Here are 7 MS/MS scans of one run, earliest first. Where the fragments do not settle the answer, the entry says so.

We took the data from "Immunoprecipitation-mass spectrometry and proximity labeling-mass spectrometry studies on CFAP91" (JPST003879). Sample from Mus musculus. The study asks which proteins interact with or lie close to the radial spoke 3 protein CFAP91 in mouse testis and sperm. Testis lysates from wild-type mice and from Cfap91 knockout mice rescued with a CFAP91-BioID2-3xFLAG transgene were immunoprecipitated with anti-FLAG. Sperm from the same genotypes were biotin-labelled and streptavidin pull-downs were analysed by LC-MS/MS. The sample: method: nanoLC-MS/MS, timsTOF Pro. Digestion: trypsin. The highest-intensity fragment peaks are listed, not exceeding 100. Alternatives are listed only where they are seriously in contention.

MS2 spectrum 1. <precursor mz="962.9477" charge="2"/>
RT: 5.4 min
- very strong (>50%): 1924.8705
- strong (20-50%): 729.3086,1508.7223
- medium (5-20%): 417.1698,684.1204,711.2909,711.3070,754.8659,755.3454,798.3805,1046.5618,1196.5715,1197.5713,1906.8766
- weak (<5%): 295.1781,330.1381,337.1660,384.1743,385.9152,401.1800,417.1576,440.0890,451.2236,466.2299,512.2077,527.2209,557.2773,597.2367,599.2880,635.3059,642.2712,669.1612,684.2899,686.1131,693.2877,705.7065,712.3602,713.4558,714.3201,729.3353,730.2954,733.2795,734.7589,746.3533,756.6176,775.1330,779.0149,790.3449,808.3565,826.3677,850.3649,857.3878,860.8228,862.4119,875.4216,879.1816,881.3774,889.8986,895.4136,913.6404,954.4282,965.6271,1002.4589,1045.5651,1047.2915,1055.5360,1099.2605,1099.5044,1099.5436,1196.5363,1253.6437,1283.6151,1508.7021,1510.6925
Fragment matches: y6 at 746.3533, y9 at 1002.4589, y10 at 1099.5436, y11 at 1196.5715, y12 at 1283.6151, y14 at 1508.7223, y14(2+) at 754.8659, y15(2+) at 798.3805, y16(2+) at 862.4119, b3 at 330.1381, b4 at 417.1698, b7 at 729.3086, b8 at 826.3677, y6-17 at 729.3353, y7-17 at 857.3878, b7-18 at 711.3070, b8-18 at 808.3565, parent-17(2+) at 954.4282, y11 M+1 at 1197.5713
Shortlist: {"(+57.02)-GSQSPQSPPGAQGNWNQK": "uncertain, 40%", "another sequence or form": "uncertain, 60%"}

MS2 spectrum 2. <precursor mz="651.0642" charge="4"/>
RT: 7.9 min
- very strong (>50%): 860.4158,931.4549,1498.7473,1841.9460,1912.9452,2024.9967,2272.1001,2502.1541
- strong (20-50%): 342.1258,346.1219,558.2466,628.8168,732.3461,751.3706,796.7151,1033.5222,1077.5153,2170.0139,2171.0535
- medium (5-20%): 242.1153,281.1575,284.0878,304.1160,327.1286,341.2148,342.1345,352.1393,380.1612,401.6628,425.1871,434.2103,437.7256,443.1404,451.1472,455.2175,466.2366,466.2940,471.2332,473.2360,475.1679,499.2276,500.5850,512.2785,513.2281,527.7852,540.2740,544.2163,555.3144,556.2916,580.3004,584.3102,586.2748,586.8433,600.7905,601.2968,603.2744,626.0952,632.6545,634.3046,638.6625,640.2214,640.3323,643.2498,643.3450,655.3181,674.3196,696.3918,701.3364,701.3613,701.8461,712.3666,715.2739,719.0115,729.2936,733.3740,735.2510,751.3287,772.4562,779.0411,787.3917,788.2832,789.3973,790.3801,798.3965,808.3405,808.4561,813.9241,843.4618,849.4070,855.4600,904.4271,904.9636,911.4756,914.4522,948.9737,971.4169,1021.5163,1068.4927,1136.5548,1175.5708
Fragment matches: y7 at 860.4158, y8 at 931.4549, y8(2+) at 466.2366, y12(2+) at 701.3613, y13 at 1498.7473, y14(2+) at 813.9241, y16 at 1841.9460, y17 at 1912.9452, y18(2+) at 1021.5163, y19 at 2171.0535, y20 at 2272.1001, y20(2+) at 1136.5548, y22 at 2502.1541, y18-17 at 2024.9967, y19-17(2+) at 1077.5153, internal DTE at 346.1219, internal DTEE at 475.1679
Shortlist: {"VDDTEEASQKPEDILAQGKD(+57.02)EAR": "outside chance, 30%", "VDDTEEASQKPEDILAQGKDE(+57.02)AR": "outside chance, 25%", "VDDTEEASQKPEDILAQGK(+57.02)DEAR": "outside chance, 15%", "another sequence or form": "outside chance, 30%"}

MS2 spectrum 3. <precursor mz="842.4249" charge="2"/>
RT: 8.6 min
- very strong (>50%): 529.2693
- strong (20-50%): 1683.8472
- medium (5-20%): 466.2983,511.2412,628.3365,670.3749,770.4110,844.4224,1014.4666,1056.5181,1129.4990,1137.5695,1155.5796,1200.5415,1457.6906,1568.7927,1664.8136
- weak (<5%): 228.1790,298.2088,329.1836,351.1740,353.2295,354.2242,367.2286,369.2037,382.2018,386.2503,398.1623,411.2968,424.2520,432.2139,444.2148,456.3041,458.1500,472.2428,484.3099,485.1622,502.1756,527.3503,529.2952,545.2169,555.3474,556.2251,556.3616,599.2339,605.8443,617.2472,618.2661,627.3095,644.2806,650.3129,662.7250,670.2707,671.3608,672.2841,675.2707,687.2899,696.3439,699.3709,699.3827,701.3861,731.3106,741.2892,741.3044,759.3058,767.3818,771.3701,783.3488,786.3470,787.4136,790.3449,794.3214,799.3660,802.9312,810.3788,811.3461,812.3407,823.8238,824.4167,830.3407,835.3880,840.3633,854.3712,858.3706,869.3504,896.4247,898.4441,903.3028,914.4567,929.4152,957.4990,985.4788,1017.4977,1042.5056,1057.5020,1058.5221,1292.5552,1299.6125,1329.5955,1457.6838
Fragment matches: none
Shortlist: unidentified

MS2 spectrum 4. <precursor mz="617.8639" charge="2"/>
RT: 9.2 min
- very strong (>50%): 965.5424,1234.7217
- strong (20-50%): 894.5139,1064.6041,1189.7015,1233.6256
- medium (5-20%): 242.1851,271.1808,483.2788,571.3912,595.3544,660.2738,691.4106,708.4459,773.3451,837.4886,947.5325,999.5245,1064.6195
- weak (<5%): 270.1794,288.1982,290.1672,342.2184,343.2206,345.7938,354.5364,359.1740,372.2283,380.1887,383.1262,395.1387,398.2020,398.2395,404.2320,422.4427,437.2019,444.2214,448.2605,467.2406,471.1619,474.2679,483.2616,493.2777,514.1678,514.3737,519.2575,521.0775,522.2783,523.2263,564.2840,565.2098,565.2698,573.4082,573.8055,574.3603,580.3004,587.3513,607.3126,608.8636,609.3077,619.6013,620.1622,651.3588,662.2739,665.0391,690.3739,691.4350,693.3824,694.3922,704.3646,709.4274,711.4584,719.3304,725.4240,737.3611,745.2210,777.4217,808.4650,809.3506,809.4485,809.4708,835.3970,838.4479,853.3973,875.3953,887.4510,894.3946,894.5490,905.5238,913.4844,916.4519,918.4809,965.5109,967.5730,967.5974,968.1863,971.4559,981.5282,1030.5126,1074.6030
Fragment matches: y2 at 288.1982, y4 at 514.3737, y5 at 571.3912, y6 at 708.4459, y7 at 837.4886, y8 at 894.5139, y9 at 965.5424, y9(2+) at 483.2788, y10 at 1064.6195, b2 at 270.1794, b4 at 398.2395, b9 at 947.5325, b9(2+) at 474.2679, y2-17 at 271.1808, y6-17 at 691.4350, a2 at 242.1851, parent-18(2+) at 608.8636, parent at 1234.7217
Shortlist: {"(+57.02)-LVAGEHGLIIR": "favoured, 80%", "another sequence or form": "outside chance, 20%"}

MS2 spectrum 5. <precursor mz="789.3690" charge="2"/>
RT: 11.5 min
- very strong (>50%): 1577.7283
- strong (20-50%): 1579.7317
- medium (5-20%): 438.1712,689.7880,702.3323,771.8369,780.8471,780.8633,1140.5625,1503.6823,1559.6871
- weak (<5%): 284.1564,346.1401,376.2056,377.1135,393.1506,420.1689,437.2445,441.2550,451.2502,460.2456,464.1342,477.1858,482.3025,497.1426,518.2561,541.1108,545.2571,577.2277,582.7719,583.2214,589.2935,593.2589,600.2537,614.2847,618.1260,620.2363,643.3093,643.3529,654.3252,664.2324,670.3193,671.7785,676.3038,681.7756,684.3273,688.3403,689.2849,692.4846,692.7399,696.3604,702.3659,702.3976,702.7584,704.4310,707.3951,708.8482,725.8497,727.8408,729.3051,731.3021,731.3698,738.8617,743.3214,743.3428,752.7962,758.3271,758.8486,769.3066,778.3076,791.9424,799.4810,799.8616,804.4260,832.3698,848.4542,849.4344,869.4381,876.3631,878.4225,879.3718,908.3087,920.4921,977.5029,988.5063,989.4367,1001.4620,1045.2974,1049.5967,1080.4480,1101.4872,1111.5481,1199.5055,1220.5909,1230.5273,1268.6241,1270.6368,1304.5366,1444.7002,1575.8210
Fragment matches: y4 at 460.2456, y5 at 589.2935, y6 at 702.3659, y7 at 849.4344, y8 at 977.5029, y9 at 1140.5625, y10 at 1268.6241, b3 at 438.1712, b5 at 729.3051, b6 at 876.3631, b7 at 989.4367, b10 at 1304.5366, y11-18 at 1444.7002, b3-18 at 420.1689, b4-18 at 583.2214, parent-17(2+) at 780.8633, parent at 1577.7283
Shortlist: {"DH(+57.02)QYQFLEDAVR": "outside chance, 25%", "D(+57.02)HQYQFLEDAVR": "outside chance, 10%", "(+57.02)-DHQYQFLEDAVR": "outside chance, 5%", "another sequence or form": "uncertain, 60%"}

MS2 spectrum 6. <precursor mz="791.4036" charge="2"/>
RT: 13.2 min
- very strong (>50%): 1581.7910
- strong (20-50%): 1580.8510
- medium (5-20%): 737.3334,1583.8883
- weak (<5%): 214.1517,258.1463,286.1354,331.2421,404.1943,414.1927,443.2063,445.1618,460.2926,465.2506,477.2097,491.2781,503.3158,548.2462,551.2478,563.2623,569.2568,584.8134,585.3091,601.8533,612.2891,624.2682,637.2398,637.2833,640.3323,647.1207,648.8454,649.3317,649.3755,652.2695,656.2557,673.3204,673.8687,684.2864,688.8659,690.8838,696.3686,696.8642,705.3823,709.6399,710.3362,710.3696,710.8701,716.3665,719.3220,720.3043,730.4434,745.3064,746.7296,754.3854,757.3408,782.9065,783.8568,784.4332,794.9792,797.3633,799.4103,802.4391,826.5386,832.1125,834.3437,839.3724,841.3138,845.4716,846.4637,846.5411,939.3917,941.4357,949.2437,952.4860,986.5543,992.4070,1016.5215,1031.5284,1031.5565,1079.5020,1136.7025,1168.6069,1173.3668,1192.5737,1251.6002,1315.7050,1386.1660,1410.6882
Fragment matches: y7 at 730.4434, y8 at 845.4716, y9 at 1031.5565, y10 at 1168.6069, y10(2+) at 584.8134, y11(2+) at 648.8454, y12(2+) at 705.3823, b2 at 286.1354, b3 at 414.1927, b4 at 551.2478, b5 at 737.3334, b7 at 939.3917, b10 at 1251.6002, y11-17(2+) at 640.3323, y12-18(2+) at 696.3686, y12-17(2+) at 696.8642, b5-18 at 719.3220, b5-17 at 720.3043, b6-18 at 834.3437, b8-18 at 992.4070, a2 at 258.1463, parent-17(2+) at 782.9065, parent at 1581.7910
Shortlist: {"(+57.02)-DLQHWDSALQLAK": "favoured, 80%", "D(+57.02)LQHWDSALQLAK": "outside chance, 10%"}

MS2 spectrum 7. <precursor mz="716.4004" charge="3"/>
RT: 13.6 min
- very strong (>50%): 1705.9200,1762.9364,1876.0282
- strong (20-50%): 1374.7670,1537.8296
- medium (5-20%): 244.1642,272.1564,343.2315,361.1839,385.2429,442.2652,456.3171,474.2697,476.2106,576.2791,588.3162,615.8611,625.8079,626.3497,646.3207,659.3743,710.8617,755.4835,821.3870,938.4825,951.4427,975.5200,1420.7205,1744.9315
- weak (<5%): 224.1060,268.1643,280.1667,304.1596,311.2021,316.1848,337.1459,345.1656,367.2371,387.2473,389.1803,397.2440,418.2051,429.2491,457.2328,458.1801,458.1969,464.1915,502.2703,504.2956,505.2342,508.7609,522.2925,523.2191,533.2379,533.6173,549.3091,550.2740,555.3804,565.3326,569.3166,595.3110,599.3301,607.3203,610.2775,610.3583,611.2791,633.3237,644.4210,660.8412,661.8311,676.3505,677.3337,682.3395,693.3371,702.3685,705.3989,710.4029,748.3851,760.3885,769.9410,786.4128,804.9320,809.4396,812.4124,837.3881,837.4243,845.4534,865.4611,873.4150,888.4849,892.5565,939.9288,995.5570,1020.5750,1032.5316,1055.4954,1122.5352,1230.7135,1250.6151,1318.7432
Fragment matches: y3 at 343.2315, y4 at 456.3171, y5 at 555.3804, y9 at 1020.5750, y11 at 1230.7135, y11(2+) at 615.8611, y12(2+) at 659.3743, y13 at 1374.7670, y14 at 1537.8296, y15(2+) at 804.9320, y16 at 1705.9200, y17 at 1762.9364, y17(3+) at 588.3162, y18 at 1876.0282, b2 at 272.1564, b3 at 385.2429, b4 at 442.2652, b6 at 610.3583, y9-17(2+) at 502.2703, y17-18 at 1744.9315, b3-18 at 367.2371, b8-18 at 812.4124, b16-18(2+) at 837.4243, a2 at 244.1642, parent-18(3+) at 710.4029, internal LGP at 268.1643, internal GPAY at 389.1803, internal PAYGS at 476.2106
Shortlist: {"(+57.02)-TLLGPAYGSPIEHAQVLPVK": "favoured, 70%", "another sequence or form": "outside chance, 30%"}